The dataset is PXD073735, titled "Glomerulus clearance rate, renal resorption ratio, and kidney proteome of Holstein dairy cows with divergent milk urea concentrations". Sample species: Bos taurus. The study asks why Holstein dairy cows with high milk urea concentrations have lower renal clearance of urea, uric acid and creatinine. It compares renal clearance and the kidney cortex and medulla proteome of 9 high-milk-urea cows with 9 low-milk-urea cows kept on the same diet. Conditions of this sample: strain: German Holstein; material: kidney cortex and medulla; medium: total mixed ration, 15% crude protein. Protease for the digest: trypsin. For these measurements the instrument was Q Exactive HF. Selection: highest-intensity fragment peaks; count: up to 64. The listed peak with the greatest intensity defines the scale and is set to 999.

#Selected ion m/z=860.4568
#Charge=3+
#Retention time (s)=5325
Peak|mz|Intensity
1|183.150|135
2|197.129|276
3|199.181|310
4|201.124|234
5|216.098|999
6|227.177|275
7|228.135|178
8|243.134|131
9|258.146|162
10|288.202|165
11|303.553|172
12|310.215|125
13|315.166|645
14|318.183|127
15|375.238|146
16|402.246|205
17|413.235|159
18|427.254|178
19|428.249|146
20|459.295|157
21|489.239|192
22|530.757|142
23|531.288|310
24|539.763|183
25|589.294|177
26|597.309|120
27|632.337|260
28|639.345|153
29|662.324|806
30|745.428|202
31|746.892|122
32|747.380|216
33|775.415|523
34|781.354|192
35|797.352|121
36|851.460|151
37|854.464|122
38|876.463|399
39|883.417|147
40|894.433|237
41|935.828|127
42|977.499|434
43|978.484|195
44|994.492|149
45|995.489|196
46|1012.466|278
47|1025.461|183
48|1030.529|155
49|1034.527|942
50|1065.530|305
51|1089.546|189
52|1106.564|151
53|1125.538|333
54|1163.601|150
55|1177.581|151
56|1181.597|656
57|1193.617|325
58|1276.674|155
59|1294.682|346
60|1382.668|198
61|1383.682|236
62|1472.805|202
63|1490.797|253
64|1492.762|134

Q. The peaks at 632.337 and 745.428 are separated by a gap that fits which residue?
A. The separation is 113.091, consistent with leucine or isoleucine (L/I) at residue mass 113.084.

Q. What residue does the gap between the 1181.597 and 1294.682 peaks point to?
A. gap=113.085; residue=leucine or isoleucine (L/I); residue mass=113.084

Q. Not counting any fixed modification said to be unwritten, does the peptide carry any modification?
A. None to report.

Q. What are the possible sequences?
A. SQVIGFISQEPVLFGTTIMENIR
ID confidence: near certain

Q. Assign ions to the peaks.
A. int(PV) 197.129, int(IS) 201.124, b2 216.098, int(QV) 228.135, y2 288.202, b3 315.166, int(IGF) 318.183, y3 402.246, b4 428.249, y4 531.288, b6 632.337, y5 662.324, b7 745.428, y6 775.415, prec-H2O+++ 854.464, y7 876.463, y8 977.499, y9 1034.527, b10 1089.546, y10-H2O 1163.601, y10 1181.597, y11-H2O 1276.674, y11 1294.682, y13-H2O 1472.805, y13 1490.797

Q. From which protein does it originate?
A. Mitochondrial potassium channel ATP-binding subunit (ABCB8, G3MYQ9), residues 643 to 665.

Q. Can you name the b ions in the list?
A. b2, b3, b4, b6, b7 and b10.

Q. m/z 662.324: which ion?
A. m/z 662.324, ion y5, the last 5 residues (MENIR), charge 1+.